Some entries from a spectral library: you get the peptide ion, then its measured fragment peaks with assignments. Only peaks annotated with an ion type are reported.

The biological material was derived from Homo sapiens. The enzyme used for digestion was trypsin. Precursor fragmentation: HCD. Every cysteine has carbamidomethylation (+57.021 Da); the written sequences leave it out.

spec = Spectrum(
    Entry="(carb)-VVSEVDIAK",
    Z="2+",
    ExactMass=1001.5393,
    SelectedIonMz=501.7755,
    mz=[102.0551, 115.0866, 129.1021, 130.0861, 143.0813, 147.1126, 200.1384, 201.1230, 218.1493, 242.1491, 316.1502, 331.2334, 431.1759, 446.2606, 545.3336, 674.3693, 761.4021, 860.4709],
    intensity=[15, 100, 67, 26, 95, 45, 10, 18, 17, 20, 9, 16, 21, 12, 16, 9, 68, 29],
    annotation=["immonium E", "a1", "y1-H2O", "y1-NH3", "b1", "y1", "y2-H2O", "y2-NH3", "y2", "b2", "int. VSE", "y3", "int. SEVD", "y4", "y5", "y6", "y7", "y8"]
)
Match confidence: near certain

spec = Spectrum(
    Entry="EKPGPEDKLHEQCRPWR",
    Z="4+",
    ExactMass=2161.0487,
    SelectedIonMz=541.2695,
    mz=[155.0806, 159.0908, 175.1182, 227.1011, 240.1331, 390.1840, 451.7216, 458.2519, 470.5751, 476.9833, 477.2378, 508.9187, 516.2451, 576.2620, 584.2826, 584.7684, 603.2901, 624.2978, 635.6399, 641.3145, 705.3606, 754.3611, 762.8706, 827.3920, 875.9205, 904.4329],
    intensity=[16, 7, 33, 7, 61, 7, 16, 7, 5, 27, 29, 5, 25, 5, 70, 71, 100, 7, 91, 44, 60, 8, 44, 33, 33, 65],
    annotation=["int. PG", "immonium W", "y1", "int. PE", "b2-H2O", "y8^3", "y6^2", "y3", "y10^3", "y15^4", "y15^4+i", "y11^3", "y7^2", "y8-NH3^2", "y13^3", "y8^2", "y14^3", "int. PGPEDK", "y15^3", "y9^2", "y10^2", "y11-NH3^2", "y11^2", "y12^2", "y13^2", "y14^2"]
)
Match confidence: near certain

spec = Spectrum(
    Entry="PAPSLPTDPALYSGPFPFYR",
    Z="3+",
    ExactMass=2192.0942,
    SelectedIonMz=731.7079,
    mz=[120.0815, 136.0760, 141.1027, 155.0818, 169.0977, 175.1195, 217.1347, 245.1287, 280.1663, 282.1815, 291.6562, 296.1259, 298.1761, 314.1346, 413.7194, 438.2709, 448.2554, 466.2657, 482.2229, 565.2791, 582.3041, 595.3107, 611.3014, 729.3746, 779.3958, 826.4257, 883.4473, 929.4816, 947.4895, 970.4798, 1042.5697, 1060.5708, 1133.5408, 1246.6298, 1414.7213],
    intensity=[4, 84, 11, 4, 20, 20, 17, 13, 14, 12, 5, 4, 8, 14, 16, 9, 21, 29, 15, 11, 74, 14, 19, 11, 53, 83, 92, 10, 81, 100, 4, 46, 57, 20, 4],
    annotation=["immonium F", "immonium Y", "a2", "int. GP", "b2", "y1", "int. PF-CO", "int. PF", "int. PSL-H2O", "int. PAL", "y4^2", "int. PTD-H2O", "int. PSL", "int. PTD", "y6^2", "a5", "b5-H2O", "b5", "int. PTDPA", "y4-NH3", "y4", "int. PTDPAL", "int. PSLPTD", "y5", "b8", "y6", "y7", "b10-H2O", "b10", "y8", "b11-H2O", "b11", "y9", "y10", "y12"]
)
Match confidence: near certain